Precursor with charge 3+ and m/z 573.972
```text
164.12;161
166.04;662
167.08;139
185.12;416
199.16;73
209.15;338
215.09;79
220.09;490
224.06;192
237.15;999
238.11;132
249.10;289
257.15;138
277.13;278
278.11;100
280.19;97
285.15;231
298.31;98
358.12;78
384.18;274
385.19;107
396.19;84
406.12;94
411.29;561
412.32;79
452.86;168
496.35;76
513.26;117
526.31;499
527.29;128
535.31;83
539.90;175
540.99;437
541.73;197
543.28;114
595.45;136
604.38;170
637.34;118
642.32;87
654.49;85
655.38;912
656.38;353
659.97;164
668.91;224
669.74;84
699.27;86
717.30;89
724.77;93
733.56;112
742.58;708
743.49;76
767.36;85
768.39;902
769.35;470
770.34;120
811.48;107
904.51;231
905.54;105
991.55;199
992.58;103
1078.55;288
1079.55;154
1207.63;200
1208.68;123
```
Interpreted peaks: b2 = 237.15, y5 = 655.38, y6 = 768.39, y12^2 = 742.58, y3 = 411.29, y4 = 526.31, y6 iso1 = 769.35, y13^3 = 540.99, y1 = 185.12, y5 iso1 = 656.38, a2 = 209.15, y9 = 1078.55, b3 = 384.18, y7 = 904.51, y11^2 = 668.91, y10 = 1207.63, y8 = 991.55, y9^2 = 539.90, y10^2 = 604.38, y7^2 = 452.86, y11-H2O^2 = 659.97, y9 iso1 = 1079.55, b4^2 = 257.15, y10-H2O^2 = 595.45, y4 iso1 = 527.29, y10 iso1 = 1208.68, y5-H2O = 637.34, b4 = 513.26, y12-H2O^2 = 733.56, y7 iso1 = 905.54, y8 iso1 = 992.58, y2 = 298.31, y2-H2O = 280.19, b5 = 642.32, y3 iso1 = 412.32, y8^2 = 496.35
Candidates, best first:
* VHFEESSK(+8)LEDLLR(+10) | very high, 99%
Mods: a heavy SILAC label on K8 and a heavy SILAC label on R14
Elemental formula: C63[13C]12H120N14[15N]6O25
Calculated mass: 1718.8958 Da
Share of listed intensity explained: 70%
Organism: Homo sapiens
Measured neutral mass: 1718.894 Da

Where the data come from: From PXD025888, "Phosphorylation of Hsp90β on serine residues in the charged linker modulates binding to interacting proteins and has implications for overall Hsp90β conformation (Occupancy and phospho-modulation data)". This one is from Homo sapiens. Mass spectrometer: Orbitrap Fusion. The fragment scans are low resolution (about ±0.5 m/z).